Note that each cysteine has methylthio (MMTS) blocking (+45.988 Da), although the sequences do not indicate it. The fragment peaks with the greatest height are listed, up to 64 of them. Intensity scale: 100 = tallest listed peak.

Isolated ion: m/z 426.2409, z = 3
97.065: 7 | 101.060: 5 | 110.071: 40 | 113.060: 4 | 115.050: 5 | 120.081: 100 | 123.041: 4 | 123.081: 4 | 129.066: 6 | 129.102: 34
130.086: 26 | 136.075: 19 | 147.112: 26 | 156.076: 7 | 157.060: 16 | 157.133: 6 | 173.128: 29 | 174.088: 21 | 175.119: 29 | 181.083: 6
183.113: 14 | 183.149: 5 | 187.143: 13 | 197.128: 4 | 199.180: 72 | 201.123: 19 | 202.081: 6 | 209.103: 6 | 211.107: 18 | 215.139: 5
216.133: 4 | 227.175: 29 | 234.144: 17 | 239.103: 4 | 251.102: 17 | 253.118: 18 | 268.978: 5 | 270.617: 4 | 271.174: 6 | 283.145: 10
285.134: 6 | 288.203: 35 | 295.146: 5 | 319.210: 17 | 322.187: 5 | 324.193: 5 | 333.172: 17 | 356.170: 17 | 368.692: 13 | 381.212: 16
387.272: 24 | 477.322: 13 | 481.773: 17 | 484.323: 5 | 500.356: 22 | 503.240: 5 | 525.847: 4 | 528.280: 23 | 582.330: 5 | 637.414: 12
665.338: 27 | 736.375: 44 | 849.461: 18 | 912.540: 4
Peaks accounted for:
* 147.112 = y1 +K
* 234.144 = y2 +S
* 381.212 = y3 +F
* 528.280 = y4 +F
* 665.338 = y5 +H
* 333.172 = y5^2
* 736.375 = y6 +A
* 368.692 = y6^2
* 849.461 = y7 +L
* 481.773 = y8^2 +L
* 202.081 = b2 +NS
* 129.102 = y1-H2O
* 130.086 = y1-NH3
* 216.133 = y2-H2O
* 174.088 = a2
* 173.128 = SL-CO internal
* 183.113 = SL-H2O internal
* 199.180 = LL-CO internal
* 201.123 = SL internal
* 209.103 = AH internal
* 227.175 = LL internal
* 285.134 = HF internal
* 322.187 = LAH internal
* 356.170 = AHF internal
* 503.240 = AHFF internal
* 110.071 = immonium H
* 120.081 = immonium F
Proposed peptide: NSLLLAHFFSK (confidence 99%)
Modifications: none; Chemical formula: C61H93N15O15; Monoisotopic mass: 1275.6976 Da; Mass error: +2.6 ppm; Share of listed intensity explained: 63%; Cleavages seen: 9 of 10; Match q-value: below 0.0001

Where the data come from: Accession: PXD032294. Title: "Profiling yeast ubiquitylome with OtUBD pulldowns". Source organism: Saccharomyces cerevisiae. Digestion enzyme: trypsin. The peptides were measured on Q Exactive.